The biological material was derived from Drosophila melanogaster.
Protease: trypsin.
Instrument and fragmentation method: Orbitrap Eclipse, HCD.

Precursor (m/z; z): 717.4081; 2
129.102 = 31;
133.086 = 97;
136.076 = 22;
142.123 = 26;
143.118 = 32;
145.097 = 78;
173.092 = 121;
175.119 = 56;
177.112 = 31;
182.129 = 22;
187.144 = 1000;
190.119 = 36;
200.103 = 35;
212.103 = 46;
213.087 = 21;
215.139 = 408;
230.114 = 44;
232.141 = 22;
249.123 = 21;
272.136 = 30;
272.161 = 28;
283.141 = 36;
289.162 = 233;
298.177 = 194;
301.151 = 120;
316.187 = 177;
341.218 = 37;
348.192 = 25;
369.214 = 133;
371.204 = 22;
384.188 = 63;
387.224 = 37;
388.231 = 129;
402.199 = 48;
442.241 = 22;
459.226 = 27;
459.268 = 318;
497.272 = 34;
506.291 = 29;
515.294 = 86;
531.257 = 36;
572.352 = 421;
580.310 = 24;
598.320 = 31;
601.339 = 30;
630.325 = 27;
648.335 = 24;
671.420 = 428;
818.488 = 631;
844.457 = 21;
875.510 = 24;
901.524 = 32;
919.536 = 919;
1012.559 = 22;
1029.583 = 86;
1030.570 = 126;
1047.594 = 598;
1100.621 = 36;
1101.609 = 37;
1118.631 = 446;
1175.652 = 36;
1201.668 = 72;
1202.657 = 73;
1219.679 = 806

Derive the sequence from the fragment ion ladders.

Precursor: m/z 717.4081; charge: 2+; neutral mass: 1432.802 Da.

y series, read from the C-terminus, beginning at water plus a proton (19.018):
y1 175.119: +156.101 = R
y2 232.141: +57.022 = G
y3 289.162: +57.021 = G
y4 388.231: +99.069 = V
y5 459.268: +71.037 = A
y6 572.352: +113.084 = L/I
y7 671.420: +99.068 = V
y8 818.488: +147.068 = F
y9 919.536: +101.048 = T
y10 1047.594: +128.058 = Q
y11 1118.631: +71.037 = A
y12 1219.679: +101.048 = T
End of the y ladder to MH+: 214.13 = a mass that would fit L/I + T

Here is the b series, read from the N-terminus and starting from a proton (1.007):
b2 215.139: +214.132 = a mass that would fit L/I + T
b3 316.187: +101.048 = T
b4 387.224: +71.037 = A

Result: [214.132]TAQTFVLAVGGR, incomplete where a mass is shown. L is written for L/I.

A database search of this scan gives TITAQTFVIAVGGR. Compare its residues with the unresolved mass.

TI accounts for the 214.132 gap (calc. 214.132).
Calculated mass 1432.804 Da; observed 1432.802 Da.

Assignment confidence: 99%
Assigned peaks:
* 145.097 = internal TA-CO
* 173.092 = internal TA
* 175.119 = y1+
* 187.144 = a2+
* 200.103 = internal AQ
* 212.103 = internal QT-H2O
* 215.139 = b2+
* 230.114 = internal QT
* 232.141 = y2+
* 249.123 = internal TF
* 272.136 = y3-NH3+
* 283.141 = internal TAQ-H2O
* 289.162 = y3+
* 298.177 = b3-H2O+
* 301.151 = internal TAQ
* 316.187 = b3+
* 341.218 = internal IAVG
* 348.192 = internal TFV
* 369.214 = b4-H2O+
* 371.204 = y4-NH3+
* 387.224 = b4+
* 388.231 = y4+
* 402.199 = internal TAQT
* 442.241 = y5-NH3+
* 459.268 = y5+
* 497.272 = b5-H2O+
* 515.294 = y10-H2O++
* 572.352 = y6+
* 598.320 = b6-H2O+
* 601.339 = y12-H2O++
* 671.420 = y7+
* 818.488 = y8+
* 844.457 = b8-H2O+
* 901.524 = y9-H2O+
* 919.536 = y9+
* 1029.583 = y10-H2O+
* 1030.570 = y10-NH3+
* 1047.594 = y10+
* 1100.621 = y11-H2O+
* 1101.609 = y11-NH3+
* 1118.631 = y11+
* 1201.668 = y12-H2O+
* 1219.679 = y12+